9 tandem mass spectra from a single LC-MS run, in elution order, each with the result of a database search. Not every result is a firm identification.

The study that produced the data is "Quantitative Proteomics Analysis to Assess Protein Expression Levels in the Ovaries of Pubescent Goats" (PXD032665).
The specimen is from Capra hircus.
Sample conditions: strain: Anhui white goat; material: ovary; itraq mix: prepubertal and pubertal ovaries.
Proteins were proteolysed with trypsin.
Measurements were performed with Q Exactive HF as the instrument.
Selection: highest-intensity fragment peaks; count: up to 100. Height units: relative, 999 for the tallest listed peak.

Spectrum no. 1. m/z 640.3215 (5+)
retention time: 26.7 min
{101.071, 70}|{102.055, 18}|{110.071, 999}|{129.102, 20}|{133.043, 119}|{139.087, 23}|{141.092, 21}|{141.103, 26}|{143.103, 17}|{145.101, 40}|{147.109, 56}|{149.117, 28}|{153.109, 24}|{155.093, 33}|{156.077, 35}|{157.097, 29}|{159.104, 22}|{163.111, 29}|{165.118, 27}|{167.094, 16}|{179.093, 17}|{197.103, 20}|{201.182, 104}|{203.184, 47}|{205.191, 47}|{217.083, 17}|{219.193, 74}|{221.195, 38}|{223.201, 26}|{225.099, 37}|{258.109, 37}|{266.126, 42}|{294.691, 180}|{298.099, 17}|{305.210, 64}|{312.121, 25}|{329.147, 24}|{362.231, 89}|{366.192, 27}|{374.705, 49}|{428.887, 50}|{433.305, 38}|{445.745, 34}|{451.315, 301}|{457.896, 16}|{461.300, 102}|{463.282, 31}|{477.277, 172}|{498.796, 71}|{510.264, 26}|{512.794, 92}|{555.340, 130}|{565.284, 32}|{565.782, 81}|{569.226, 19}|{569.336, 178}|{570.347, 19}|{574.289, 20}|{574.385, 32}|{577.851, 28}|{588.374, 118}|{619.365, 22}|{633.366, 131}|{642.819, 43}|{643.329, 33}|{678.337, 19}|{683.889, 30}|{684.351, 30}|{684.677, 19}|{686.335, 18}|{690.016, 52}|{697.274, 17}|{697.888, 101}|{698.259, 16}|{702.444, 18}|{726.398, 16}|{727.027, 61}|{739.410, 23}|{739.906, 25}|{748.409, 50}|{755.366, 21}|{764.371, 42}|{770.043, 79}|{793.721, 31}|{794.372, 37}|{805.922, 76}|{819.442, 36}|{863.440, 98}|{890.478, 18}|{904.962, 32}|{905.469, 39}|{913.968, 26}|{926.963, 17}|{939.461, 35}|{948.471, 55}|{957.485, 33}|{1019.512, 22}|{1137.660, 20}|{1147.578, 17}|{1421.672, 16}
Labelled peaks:
101.071 → imm. Q
102.055 → imm. E
110.071 → imm. H
129.102 → int GV-CO
133.043 → imm. C(cam)
157.097 → int GV
197.103 → int SH-CO
217.083 → int TD
225.099 → int SH
258.109 → int QE
266.126 → int HQ
294.691 → y2²⁺
305.210 → cleaved tag
329.147 → int QEA
366.192 → y3-NH3²⁺
374.705 → y3²⁺
428.887 → y8³⁺
433.305 → y1-H2O
445.745 → y5²⁺
451.315 → y1
457.896 → y9³⁺
510.264 → y6²⁺
565.284 → y7-H2O²⁺
565.782 → y7-NH3²⁺
569.336 → b9²⁺
574.289 → y7²⁺
588.374 → y2
633.366 → b10²⁺
642.819 → y8²⁺
684.351 → b17³⁺
686.335 → y9²⁺
697.888 → b11²⁺
727.027 → b18³⁺
739.410 → b12-H2O²⁺
739.906 → b12-NH3²⁺
748.409 → y3
770.043 → b19³⁺
793.721 → b20³⁺
794.372 → y11²⁺
805.922 → b13²⁺
819.442 → y4
863.440 → b14²⁺
890.478 → y5
904.962 → b15-H2O²⁺
905.469 → b15-H2O²⁺ M+1
913.968 → b15²⁺
948.471 → b16-H2O²⁺
957.485 → b16²⁺
1019.512 → y6
1137.660 → b9
1147.578 → y7
Sequence: [iTRAQ8plex]-AGVLQGHAVQETDDTSHQEAAC[Carbamidomethyl]HK[iTRAQ8plex]
Confidence: 98%
Modified residues: an iTRAQ 8-plex tag on the N-terminus, carbamidomethylation on C22 and an iTRAQ 8-plex tag on K24 | Measured neutral mass: 3196.571 Da

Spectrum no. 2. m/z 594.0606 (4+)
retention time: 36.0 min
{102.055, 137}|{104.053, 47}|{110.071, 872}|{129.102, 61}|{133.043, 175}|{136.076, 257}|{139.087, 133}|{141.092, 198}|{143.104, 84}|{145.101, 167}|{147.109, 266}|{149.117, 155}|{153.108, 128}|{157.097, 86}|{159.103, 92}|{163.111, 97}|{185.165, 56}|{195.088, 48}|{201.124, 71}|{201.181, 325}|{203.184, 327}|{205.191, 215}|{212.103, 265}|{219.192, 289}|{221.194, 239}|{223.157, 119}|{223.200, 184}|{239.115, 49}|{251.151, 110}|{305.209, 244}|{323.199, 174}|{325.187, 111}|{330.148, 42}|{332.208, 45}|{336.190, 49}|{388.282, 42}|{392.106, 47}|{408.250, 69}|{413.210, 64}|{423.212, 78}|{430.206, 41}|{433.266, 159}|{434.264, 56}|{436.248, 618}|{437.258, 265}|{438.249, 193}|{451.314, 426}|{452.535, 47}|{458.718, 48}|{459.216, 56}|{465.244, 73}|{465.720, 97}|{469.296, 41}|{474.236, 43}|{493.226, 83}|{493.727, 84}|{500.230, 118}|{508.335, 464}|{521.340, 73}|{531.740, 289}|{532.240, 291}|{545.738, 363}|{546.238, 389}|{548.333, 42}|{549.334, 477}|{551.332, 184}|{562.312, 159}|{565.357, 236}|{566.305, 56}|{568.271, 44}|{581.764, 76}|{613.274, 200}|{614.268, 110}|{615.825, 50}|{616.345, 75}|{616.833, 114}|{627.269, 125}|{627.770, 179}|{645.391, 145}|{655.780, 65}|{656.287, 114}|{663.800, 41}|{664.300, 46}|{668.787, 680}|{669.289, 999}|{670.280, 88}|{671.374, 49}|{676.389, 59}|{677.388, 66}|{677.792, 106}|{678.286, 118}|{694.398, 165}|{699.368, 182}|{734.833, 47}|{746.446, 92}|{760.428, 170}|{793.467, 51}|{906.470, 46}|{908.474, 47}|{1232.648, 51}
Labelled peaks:
102.055 → imm. E
110.071 → imm. H
133.043 → imm. C(cam)
136.076 → imm. Y
305.209 → cleaved tag
392.106 → int C[Propionamide]GC[Carbamidomethyl]
433.266 → b1
451.314 → y1
465.720 → b5²⁺
545.738 → b6²⁺
546.238 → b6²⁺ M+1
548.333 → y2-NH3
562.312 → b2
565.357 → y2
627.269 → b7²⁺
627.770 → b7²⁺ M+1
668.787 → b8-H2O²⁺
669.289 → b8-NH3²⁺
671.374 → a3
676.389 → y3-H2O
677.792 → b8²⁺
694.398 → y3
699.368 → b3
793.467 → y4
Sequence: [iTRAQ8plex]-QEHC[Propionamide]GC[Carbamidomethyl]YTLLVENK[iTRAQ8plex]
Confidence: 75%
Measured neutral mass: 2372.213 Da

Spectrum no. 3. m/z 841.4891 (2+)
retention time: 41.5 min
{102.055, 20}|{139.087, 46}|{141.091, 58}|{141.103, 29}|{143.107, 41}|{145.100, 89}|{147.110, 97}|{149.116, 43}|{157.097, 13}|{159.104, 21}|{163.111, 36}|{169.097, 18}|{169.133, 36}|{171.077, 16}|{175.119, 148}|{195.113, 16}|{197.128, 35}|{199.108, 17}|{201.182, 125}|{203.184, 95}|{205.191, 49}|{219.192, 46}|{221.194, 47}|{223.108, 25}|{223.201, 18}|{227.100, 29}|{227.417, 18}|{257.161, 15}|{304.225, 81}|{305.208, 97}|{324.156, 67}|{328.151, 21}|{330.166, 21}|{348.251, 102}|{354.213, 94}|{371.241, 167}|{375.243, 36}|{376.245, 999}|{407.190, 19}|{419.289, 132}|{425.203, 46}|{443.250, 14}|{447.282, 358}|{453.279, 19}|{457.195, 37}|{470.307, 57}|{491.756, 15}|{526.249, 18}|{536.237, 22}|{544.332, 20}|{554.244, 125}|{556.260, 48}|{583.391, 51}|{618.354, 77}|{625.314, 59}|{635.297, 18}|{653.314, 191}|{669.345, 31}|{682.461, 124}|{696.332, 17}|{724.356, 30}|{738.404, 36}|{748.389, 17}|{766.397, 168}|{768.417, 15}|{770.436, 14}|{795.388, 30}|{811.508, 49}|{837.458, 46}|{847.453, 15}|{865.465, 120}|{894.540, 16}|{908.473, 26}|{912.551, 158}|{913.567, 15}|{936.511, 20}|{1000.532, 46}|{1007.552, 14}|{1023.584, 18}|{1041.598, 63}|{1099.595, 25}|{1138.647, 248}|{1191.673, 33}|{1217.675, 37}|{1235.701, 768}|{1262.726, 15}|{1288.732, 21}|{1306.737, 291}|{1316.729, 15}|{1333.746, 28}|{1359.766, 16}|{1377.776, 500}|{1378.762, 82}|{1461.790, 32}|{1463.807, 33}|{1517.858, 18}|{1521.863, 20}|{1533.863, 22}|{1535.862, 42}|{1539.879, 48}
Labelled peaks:
102.055 → imm. E
141.103 → int AP-CO
169.097 → int AP
169.133 → int VP-CO
175.119 → y1
195.113 → int PP
197.128 → int VP
257.161 → y2-NH3
324.156 → int PPE
328.151 → int PET
330.166 → int TEV
354.213 → y3-NH3
371.241 → y3
376.245 → b1
419.289 → a2
425.203 → int PPET
443.250 → int TEVI
447.282 → b2
453.279 → y4-NH3
457.195 → int PETE
470.307 → y4
554.244 → int PPETE
556.260 → int PETEV
583.391 → y5
618.354 → y11²⁺
653.314 → int PPETEV
669.345 → int PETEVI
682.461 → y6
770.436 → b5
811.508 → y7
894.540 → y8-H2O
912.551 → y8
1000.532 → b7
1023.584 → y9-H2O
1041.598 → y9
1099.595 → b8
1138.647 → y10
1235.701 → y11
1288.732 → y12-H2O
1306.737 → y12
Sequence: [iTRAQ8plex]-AAPPETEVIVPVR
Confidence: 99%
Modified residues: an iTRAQ 8-plex tag on the N-terminus | Measured neutral mass: 1680.964 Da

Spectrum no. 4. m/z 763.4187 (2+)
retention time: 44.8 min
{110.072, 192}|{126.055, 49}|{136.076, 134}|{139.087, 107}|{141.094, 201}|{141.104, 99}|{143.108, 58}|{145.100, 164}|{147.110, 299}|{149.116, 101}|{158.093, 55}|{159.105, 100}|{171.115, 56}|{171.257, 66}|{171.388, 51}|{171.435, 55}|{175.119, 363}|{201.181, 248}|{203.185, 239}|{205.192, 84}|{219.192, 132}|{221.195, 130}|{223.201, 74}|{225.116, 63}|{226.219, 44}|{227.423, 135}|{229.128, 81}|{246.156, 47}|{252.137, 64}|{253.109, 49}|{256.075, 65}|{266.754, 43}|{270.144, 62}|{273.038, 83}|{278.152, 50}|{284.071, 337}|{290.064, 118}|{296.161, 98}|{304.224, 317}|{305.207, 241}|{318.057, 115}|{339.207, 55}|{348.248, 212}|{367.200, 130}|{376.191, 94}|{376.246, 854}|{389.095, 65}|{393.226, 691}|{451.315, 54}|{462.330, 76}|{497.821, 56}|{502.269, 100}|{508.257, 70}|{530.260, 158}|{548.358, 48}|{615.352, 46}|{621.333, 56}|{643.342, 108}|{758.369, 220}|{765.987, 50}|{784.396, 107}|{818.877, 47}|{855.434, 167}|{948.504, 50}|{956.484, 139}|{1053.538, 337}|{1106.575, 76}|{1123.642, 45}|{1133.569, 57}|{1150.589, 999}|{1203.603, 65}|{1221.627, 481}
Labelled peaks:
136.076 → imm. Y
158.093 → y1-NH3
175.119 → y1
229.128 → y2-NH3
246.156 → y2
270.144 → int PTA
278.152 → int PPT-H2O
296.161 → int PPT
367.200 → int PPTA
376.191 → y3-NH3
376.246 → b1
393.226 → y3
508.257 → y4
530.260 → int PPTAY
621.333 → y5
643.342 → int PPTAYI
784.396 → y6
855.434 → y7
956.484 → y8
1053.538 → y9
1133.569 → y10-NH3
1150.589 → y10
Sequence: [iTRAQ8plex]-APPTAYIDFAR
Confidence: 99%
Modified residues: an iTRAQ 8-plex tag on the N-terminus | Measured neutral mass: 1524.823 Da

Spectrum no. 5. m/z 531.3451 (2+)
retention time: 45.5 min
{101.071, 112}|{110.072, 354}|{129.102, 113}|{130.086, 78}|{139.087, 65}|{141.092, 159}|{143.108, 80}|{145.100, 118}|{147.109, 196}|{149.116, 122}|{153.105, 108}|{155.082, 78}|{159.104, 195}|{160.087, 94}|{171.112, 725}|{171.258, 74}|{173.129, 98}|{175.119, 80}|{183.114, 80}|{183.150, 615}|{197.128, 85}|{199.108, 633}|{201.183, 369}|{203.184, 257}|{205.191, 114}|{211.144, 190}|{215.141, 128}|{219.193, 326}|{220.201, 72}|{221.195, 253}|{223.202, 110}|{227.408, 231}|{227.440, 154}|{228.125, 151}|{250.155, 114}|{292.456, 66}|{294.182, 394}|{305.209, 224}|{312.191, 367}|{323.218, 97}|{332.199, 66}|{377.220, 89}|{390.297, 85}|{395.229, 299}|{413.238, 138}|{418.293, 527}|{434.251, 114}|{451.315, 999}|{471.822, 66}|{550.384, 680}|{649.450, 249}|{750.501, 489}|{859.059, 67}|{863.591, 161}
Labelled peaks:
171.112 → a2
183.150 → int PI-CO
199.108 → b2
211.144 → int PI
294.182 → b3-H2O
312.191 → b3
395.229 → b4-H2O
413.238 → b4
451.315 → y1
471.822 → y6-H2O²⁺
550.384 → y2
649.450 → y3
750.501 → y4
863.591 → y5
Sequence: TPITVVK[iTRAQ8plex]
Confidence: 95%
Modified residues: an iTRAQ 8-plex tag on K7 | Measured neutral mass: 1060.676 Da

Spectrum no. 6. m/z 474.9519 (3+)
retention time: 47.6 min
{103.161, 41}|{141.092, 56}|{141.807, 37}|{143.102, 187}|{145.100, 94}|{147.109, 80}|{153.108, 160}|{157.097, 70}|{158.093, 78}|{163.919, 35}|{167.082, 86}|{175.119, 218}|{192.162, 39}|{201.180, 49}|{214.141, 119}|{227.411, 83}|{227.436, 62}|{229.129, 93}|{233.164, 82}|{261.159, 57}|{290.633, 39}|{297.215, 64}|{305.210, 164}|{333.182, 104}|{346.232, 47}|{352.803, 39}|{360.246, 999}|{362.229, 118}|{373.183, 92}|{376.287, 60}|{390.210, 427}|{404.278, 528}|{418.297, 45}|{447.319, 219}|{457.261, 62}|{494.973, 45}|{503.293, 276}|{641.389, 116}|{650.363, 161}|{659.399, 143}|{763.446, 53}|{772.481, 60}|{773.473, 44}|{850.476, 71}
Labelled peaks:
158.093 → y1-NH3
175.119 → y1
229.129 → y2-NH3
233.164 → int LF-CO
261.159 → int LF
305.210 → cleaved tag
333.182 → y3
373.183 → y4-NH3
376.287 → a1
390.210 → y4
404.278 → b1
447.319 → a2
503.293 → y5
641.389 → b4-H2O
650.363 → y6
659.399 → b4
763.446 → y7
772.481 → b5
850.476 → y8
Sequence: [iTRAQ8plex]-VAPSLFLGSAR via the M+1 peak
Confidence: 99%
Modified residues: an iTRAQ 8-plex tag on the N-terminus | Measured neutral mass: 1421.834 Da (M+1 peak)

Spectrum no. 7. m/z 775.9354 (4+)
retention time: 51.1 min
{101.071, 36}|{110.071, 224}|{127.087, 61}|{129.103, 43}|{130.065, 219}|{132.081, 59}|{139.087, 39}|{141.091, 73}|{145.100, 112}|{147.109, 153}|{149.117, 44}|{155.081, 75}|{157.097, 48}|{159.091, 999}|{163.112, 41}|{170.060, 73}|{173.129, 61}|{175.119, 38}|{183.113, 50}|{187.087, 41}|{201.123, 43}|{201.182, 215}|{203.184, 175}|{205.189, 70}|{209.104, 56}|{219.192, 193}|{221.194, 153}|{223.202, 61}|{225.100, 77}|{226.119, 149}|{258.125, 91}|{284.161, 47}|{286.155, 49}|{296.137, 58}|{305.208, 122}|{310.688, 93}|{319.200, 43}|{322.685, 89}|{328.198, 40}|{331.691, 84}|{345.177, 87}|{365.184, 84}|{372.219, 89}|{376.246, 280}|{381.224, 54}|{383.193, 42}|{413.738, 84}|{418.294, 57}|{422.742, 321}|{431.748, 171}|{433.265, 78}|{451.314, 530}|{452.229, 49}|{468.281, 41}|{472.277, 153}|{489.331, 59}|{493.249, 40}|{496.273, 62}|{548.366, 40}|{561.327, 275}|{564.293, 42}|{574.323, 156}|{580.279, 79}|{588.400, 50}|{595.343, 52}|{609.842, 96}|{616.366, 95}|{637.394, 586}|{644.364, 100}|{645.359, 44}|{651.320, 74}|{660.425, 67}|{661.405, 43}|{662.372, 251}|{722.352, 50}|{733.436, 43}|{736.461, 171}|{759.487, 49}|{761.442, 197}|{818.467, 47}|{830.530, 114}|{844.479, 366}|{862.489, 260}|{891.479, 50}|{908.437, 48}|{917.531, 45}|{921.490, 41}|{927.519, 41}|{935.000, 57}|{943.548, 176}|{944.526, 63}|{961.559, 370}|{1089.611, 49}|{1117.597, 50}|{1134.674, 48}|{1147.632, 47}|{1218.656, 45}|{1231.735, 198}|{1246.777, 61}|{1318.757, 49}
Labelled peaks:
101.071 → imm. Q
110.071 → imm. H
129.103 → int GV-CO
157.097 → int GV
159.091 → imm. W
173.129 → int TV-CO
183.113 → int TV-H2O
201.123 → int TV
286.155 → int VW
305.208 → cleaved tag
310.688 → y2-NH3²⁺
319.200 → y2²⁺
376.246 → b1
433.265 → b2
451.314 → y1
496.273 → int PPSTL
561.327 → b3
595.343 → int PPSTLV
616.366 → y8²⁺
637.394 → y2
644.364 → b4-H2O
662.372 → b4
736.461 → y3
761.442 → b5
844.479 → b6-H2O
862.489 → b6
891.479 → b16²⁺
935.000 → b17²⁺
943.548 → b7-H2O
944.526 → b7-NH3
961.559 → b7
1134.674 → y7
1147.632 → b8
1231.735 → y8
1318.757 → y9
Sequence: [iTRAQ8plex]-AGQTVTVWAAGAGVAHSPPSTLVWK[iTRAQ8plex] via the M+1 peak
Confidence: 99%
Modified residues: an iTRAQ 8-plex tag on the N-terminus and an iTRAQ 8-plex tag on K25 | Measured neutral mass: 3099.712 Da (M+1 peak)

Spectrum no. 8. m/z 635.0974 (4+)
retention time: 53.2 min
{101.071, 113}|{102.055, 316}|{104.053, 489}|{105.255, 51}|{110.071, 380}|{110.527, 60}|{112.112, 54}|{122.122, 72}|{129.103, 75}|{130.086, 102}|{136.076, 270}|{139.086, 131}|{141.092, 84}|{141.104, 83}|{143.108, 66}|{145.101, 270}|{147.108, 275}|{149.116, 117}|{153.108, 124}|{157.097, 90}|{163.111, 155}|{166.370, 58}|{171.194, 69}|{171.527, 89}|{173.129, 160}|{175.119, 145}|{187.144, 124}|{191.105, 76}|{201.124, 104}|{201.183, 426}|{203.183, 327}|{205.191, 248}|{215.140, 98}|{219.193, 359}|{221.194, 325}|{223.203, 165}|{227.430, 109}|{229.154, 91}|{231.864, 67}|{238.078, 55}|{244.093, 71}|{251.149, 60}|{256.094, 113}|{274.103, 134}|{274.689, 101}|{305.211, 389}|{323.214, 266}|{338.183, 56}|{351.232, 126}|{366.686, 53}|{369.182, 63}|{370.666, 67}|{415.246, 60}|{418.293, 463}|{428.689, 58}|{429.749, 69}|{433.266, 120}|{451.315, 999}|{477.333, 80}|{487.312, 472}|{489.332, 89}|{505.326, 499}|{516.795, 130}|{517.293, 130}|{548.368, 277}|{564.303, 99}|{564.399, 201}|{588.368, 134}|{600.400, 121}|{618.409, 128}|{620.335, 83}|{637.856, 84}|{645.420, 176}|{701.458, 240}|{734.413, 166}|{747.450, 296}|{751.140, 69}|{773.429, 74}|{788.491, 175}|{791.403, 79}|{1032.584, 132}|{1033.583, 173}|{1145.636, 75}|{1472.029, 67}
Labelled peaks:
101.071 → imm. Q
102.055 → imm. E
104.053 → imm. M
110.071 → imm. H
274.103 → int N[Deamidated]GT
305.211 → cleaved tag
338.183 → int LSH
351.232 → y3²⁺
418.293 → b1
451.315 → y1
477.333 → a2
487.312 → b2-H2O
505.326 → b2
564.399 → y2
600.400 → b3-H2O
618.409 → b3
701.458 → y3
747.450 → b4
788.491 → y4
Sequence: [iTRAQ8plex]-ISIEMN[Deamidated]GTLEDQLSHLK[iTRAQ8plex]
Confidence: 70%
Next best: [iTRAQ8plex]-ISIEMNGTLEDQ[Deamidated]LSHLK[iTRAQ8plex] (confidence 25%)
The doubt is over which residue is modified.
Measured neutral mass: 2536.360 Da

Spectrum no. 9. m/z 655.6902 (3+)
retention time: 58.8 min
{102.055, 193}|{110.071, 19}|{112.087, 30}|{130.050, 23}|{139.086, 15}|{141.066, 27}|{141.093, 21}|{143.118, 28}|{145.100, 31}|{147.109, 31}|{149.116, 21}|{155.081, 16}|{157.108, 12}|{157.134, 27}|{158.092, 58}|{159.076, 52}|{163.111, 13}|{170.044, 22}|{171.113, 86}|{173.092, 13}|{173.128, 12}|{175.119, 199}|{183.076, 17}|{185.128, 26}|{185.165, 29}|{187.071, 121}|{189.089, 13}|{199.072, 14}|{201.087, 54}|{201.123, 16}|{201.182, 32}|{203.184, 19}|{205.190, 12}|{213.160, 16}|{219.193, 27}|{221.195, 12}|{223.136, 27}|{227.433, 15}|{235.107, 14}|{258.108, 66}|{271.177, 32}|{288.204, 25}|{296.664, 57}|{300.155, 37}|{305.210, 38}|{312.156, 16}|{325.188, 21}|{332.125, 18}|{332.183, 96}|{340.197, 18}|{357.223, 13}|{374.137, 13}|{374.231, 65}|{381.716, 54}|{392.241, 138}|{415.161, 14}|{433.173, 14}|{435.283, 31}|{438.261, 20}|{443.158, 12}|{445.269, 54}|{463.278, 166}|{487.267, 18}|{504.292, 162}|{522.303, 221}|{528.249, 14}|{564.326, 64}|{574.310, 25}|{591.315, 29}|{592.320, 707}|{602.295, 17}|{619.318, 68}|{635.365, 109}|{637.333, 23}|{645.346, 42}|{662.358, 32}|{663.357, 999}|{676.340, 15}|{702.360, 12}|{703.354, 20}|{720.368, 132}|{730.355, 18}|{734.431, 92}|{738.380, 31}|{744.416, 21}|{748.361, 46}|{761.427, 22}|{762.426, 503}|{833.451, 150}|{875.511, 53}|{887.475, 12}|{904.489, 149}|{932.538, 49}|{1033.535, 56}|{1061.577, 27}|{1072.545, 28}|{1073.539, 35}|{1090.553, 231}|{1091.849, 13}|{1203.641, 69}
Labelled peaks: no assignments
Sequence: unidentified
Measured neutral mass: 1964.049 Da